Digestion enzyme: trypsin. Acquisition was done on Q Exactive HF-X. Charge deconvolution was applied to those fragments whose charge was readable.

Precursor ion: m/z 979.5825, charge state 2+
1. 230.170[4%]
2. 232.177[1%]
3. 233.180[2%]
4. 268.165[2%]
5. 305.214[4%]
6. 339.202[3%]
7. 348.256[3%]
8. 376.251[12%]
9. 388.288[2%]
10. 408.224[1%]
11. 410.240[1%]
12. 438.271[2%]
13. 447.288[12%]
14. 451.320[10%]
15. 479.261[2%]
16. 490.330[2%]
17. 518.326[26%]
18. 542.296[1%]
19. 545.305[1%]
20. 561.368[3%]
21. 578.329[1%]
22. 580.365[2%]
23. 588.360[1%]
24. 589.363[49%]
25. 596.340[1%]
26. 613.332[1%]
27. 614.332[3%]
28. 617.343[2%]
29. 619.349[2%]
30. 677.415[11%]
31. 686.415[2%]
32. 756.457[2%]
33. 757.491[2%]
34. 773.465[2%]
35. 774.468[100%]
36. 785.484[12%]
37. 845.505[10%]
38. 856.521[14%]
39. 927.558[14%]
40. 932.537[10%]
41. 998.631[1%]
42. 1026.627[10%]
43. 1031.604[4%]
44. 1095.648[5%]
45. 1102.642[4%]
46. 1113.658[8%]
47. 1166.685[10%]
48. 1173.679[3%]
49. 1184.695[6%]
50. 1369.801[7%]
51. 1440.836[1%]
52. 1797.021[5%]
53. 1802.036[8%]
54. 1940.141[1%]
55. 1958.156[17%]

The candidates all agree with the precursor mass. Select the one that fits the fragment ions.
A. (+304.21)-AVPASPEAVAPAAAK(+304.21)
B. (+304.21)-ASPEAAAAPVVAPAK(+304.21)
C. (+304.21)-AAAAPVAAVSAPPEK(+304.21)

Select C ((+304.21)-AAAAPVAAVSAPPEK(+304.21)). Matched b and y ions stand at 2 for A, 2 for B and 22 for C.

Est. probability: 99%
Fragment matches: 268.165: int(APV), 305.214: whole tag, 339.202: int(AAPV), 348.256: a1, 376.251: b1, 438.271: int(PVAAV), 447.288: b2, 451.320: y1, 490.330: a3, 518.326: b3, 561.368: a4, 580.365: y2, 589.363: b4, 677.415: y3, 686.415: b5, 756.457: y4-H2O, 757.491: a6, 774.468: y4, 785.484: b6, 845.505: y5, 856.521: b7, 927.558: b8, 932.537: y6, 998.631: a9, 1026.627: b9, 1031.604: y7, 1095.648: b10-H2O, 1102.642: y8, 1113.658: b10, 1166.685: b11-H2O, 1173.679: y9, 1184.695: b11, 1369.801: y11, 1440.836: y12, 1958.156: parent